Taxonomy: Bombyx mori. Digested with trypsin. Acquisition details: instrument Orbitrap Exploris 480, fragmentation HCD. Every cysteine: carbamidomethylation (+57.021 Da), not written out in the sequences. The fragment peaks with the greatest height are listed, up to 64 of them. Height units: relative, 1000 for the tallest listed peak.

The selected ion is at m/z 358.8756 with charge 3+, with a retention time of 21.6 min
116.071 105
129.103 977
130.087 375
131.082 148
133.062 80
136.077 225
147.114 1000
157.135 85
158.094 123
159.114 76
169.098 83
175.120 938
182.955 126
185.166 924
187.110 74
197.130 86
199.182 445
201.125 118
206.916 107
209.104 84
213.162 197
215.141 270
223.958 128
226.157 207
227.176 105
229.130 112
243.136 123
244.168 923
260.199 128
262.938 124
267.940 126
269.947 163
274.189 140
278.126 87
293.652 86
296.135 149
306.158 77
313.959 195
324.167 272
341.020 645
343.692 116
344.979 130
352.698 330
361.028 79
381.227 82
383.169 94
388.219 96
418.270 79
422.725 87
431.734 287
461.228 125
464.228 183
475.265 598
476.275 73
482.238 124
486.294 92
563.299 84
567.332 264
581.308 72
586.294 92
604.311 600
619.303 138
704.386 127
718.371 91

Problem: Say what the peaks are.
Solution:
147.114: y1
244.168: y2
381.227: y3
567.332: y5
704.386: y6
352.698: y6++
388.219: y7++
431.734: y8++
213.162: b2
129.103: y1-H2O
130.087: y1-NH3
226.157: y2-H2O
343.692: y6-H2O++
422.725: y8-H2O++
185.166: a2
278.126: int(SAH-H2O)
296.135: int(SAH)
306.158: int(HSV-H2O)
324.167: int(HSV)
383.169: int(SAHS)
461.228: int(HSVH)

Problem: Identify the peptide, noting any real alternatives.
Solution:
- LVSAHSVHPK - secure

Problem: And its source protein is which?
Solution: Myosin heavy chain, non-muscle (A0A8R2QZ99), residues 561 to 570 (other genes whose proteins hold it: 2).